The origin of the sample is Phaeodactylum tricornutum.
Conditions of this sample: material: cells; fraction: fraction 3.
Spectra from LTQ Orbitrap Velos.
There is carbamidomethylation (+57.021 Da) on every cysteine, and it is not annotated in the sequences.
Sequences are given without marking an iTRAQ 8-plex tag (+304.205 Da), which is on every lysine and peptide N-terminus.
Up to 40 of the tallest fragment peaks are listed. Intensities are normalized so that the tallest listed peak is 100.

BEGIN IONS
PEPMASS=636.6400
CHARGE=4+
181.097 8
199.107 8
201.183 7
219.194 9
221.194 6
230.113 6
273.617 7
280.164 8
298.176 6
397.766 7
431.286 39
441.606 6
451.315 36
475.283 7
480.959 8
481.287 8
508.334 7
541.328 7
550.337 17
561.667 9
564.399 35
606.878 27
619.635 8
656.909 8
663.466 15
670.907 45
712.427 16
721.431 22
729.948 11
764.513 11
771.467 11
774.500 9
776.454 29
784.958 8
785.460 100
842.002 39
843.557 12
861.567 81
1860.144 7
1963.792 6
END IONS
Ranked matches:
#1 GKFGTLQTQIPTVIK, probability 0.99
Modifications: only the fixed ones
Formula: C96[13C]21H199N28[15N]3O30
Theoretical neutral mass: 2542.5615 Da
Precursor error: -12.0 ppm
Observed mass: 2542.531 Da
Peaks accounted for: {"int(PT-H2O)": 181.097, "int(PT)": 199.107, "int(QT)": 230.113, "int(PTV-H2O)": 280.164, "int(PTV)": 298.176, "b_2^2+": 397.766, "y_5^2+": 431.286, "y_1": 451.315, "b_5-H2O^2+": 541.328, "b_5^2+": 550.337, "y_2": 564.399, "b_6^2+": 606.878, "y_3": 663.466, "b_7^2+": 670.907, "b_8-H2O^2+": 712.427, "b_8^2+": 721.431, "y_4": 764.513, "b_9-H2O^2+": 776.454, "b_9^2+": 785.460, "b_10^2+": 842.002, "y_5-H2O": 843.557, "y_5": 861.567}